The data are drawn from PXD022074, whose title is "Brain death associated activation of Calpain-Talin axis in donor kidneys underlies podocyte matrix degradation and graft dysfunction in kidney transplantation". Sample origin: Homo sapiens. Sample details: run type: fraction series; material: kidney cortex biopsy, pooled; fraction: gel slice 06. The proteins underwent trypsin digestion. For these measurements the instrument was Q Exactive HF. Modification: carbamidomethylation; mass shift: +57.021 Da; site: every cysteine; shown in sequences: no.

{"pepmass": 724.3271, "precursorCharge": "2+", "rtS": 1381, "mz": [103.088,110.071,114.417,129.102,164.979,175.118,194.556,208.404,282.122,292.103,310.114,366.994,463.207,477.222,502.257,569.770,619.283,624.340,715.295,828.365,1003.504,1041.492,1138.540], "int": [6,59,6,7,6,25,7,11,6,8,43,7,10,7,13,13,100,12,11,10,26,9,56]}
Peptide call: DGHPNVLHDCQR 99%
Share of listed intensity explained: 55%; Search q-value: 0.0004; Protein's organism: Homo sapiens; Neutral mass: 1446.640 Da
Peak labels: 110.071 is H immonium, 175.118 is y1, 282.122 is a3, 292.103 is b3-H2O, 310.114 is b3, 463.207 is y3, 569.770 is y9++, 715.295 is y5, 828.365 is y6, 1041.492 is y8, 1138.540 is y9